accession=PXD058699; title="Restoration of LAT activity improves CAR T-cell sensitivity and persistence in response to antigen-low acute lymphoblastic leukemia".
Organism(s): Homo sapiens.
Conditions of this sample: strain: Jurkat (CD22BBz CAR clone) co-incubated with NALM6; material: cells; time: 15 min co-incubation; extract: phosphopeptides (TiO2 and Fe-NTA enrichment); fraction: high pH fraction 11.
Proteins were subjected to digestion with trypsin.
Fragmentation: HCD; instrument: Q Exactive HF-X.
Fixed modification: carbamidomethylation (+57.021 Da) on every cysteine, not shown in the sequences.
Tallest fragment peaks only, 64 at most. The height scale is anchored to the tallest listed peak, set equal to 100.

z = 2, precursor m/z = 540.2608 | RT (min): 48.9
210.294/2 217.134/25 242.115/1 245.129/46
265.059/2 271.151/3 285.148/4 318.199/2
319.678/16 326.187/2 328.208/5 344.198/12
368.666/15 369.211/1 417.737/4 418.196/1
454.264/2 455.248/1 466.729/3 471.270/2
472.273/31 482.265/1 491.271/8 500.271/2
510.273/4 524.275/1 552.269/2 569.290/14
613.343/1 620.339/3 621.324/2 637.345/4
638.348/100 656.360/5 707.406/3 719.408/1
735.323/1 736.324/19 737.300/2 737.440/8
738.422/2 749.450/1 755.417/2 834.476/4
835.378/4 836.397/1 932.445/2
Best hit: FPVPS(+79.97)PGHR(+6.02)
Match confidence: 0.99
Could also be: none
Modifications: phosphorylation on S5 and a heavy SILAC label on R9
Elemental formula: C40[13C]6H69N14O14P
Intensity explained: 80%
Cleavages seen: 5 of 8
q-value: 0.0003
Taxon: Homo sapiens
Order not shown by the fragments: P4-S5, P6-G7, H8-R9
Peak annotations: 217.134 a2 | 245.129 b2 | 265.059 internal PS(+79.97) | 271.151 y5-H3PO4(2+) | 318.199 y2 | 319.678 y6-H3PO4(2+) | 326.187 b3-H2O | 344.198 b3 | 368.666 y6(2+) | 369.211 y7-H3PO4(2+) | 417.737 y8-H3PO4(2+) | 418.196 y7(2+) | 454.264 y4-H2O | 455.248 y4-NH3 | 466.729 y8(2+) | 472.273 y4 | 491.271 precursor-H3PO4(2+) | 510.273 b5-H3PO4 | 638.348 y6-H3PO4 | 736.324 y6 | 834.476 y8-H3PO4 | 932.445 y8